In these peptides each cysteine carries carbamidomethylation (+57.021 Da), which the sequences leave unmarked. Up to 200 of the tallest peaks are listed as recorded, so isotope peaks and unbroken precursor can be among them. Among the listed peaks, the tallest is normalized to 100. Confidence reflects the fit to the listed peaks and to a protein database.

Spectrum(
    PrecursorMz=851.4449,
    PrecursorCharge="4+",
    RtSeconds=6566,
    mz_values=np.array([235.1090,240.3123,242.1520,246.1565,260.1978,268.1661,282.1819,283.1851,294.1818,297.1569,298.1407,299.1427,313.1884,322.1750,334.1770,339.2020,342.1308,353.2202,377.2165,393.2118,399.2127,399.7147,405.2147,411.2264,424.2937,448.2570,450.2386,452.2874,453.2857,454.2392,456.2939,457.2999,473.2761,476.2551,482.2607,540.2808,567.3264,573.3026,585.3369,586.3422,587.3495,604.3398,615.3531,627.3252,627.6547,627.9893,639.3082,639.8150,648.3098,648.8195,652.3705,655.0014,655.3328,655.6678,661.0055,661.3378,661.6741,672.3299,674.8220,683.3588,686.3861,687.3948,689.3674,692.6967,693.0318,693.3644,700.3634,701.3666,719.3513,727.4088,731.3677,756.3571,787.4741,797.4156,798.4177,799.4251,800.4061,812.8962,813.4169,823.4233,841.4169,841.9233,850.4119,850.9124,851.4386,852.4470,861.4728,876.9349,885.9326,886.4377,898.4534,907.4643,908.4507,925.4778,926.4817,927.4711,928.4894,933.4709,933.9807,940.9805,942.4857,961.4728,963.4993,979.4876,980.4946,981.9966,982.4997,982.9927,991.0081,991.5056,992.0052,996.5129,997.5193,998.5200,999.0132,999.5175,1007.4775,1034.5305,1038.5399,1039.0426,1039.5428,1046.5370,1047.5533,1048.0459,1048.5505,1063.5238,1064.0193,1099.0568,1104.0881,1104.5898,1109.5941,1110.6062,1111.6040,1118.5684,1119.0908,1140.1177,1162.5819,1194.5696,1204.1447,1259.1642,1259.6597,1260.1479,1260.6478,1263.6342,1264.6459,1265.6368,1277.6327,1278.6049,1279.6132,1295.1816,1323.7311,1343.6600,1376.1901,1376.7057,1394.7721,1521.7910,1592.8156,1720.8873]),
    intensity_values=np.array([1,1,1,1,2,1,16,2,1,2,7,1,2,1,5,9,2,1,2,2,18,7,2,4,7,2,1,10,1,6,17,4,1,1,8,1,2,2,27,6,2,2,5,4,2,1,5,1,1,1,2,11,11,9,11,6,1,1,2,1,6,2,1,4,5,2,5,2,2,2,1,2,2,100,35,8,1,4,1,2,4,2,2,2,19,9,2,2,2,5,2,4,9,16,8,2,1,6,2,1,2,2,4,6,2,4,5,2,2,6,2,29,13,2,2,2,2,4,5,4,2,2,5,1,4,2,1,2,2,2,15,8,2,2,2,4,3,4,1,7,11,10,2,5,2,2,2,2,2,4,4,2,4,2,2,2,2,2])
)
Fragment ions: 235.11 int(YA), 242.15 int(LAG), 246.16 y2, 282.18 int(PLA), 283.19 int(PLA) isotope, 297.16 int(AQP), 298.14 b3, 299.14 b3 isotope, 313.19 int(LAQ), 334.18 int(GLY), 339.20 int(PLAG), 342.13 int(PDE), 353.22 int(APAL), 393.21 b4-H2O, 399.21 y7^2, 399.71 y7^2 isotope, 405.21 int(AGLY), 411.23 b4, 452.29 int(PLAGL), 454.24 y8-H2O^2, 456.29 y4, 457.30 y4 isotope, 482.26 b5, 567.33 y5-H2O, 585.34 y5, 586.34 y5 isotope, 587.35 y5 2nd isotope, 615.35 int(PLAGLY), 652.37 b7, 689.37 y13-NH3^2, 700.36 y6, 701.37 y6 isotope, 797.42 y7, 798.42 y7 isotope, 799.43 y7 2nd isotope, 907.46 y8-H2O, 908.45 y8-NH3, 925.48 y8, 926.48 y8 isotope, 979.49 y9-NH3, 980.49 y9-NH3 isotope, 996.51 y9, 997.52 y9 isotope, 998.52 y9 2nd isotope, 999.52 y9 3rd isotope, 1109.59 y10, 1110.61 y10 isotope, 1111.60 y10 2nd isotope, 1118.57 y20^2, 1204.14 b23^2, 1259.16 y23^2, 1259.66 y23^2 isotope, 1295.18 b25-NH3^2, 1323.73 y12, 1376.19 y25^2, 1394.77 y13, 1592.82 y30-H2O^2
Candidate: AEPLAGLYAPALAGHEFHYATILAQPDEPLAR (prob. 0.90)
Calculated mass: 3401.7408 Da
Error: +2.8 ppm
Explained intensity: 61%
Backbone bonds with an ion: 16 of 31
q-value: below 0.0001
Species: Paracoccus denitrificans
Observed mass: 3401.750 Da
Residues whose order the peaks leave open: A1-P3, G6-L7, Y8-A9, P10-L12, A13-Y19, T21-I22, P29-L30, A31-R32

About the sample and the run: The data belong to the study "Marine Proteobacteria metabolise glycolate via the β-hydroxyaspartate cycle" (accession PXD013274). The sample material stems from Paracoccus denitrificans PD1222. The sample: strain: PD1222; material: cells; time: mid-exponential phase; extract: SDS lysate, tryptic peptides (SP3). The protease used was trypsin. Which instrument? Q Exactive.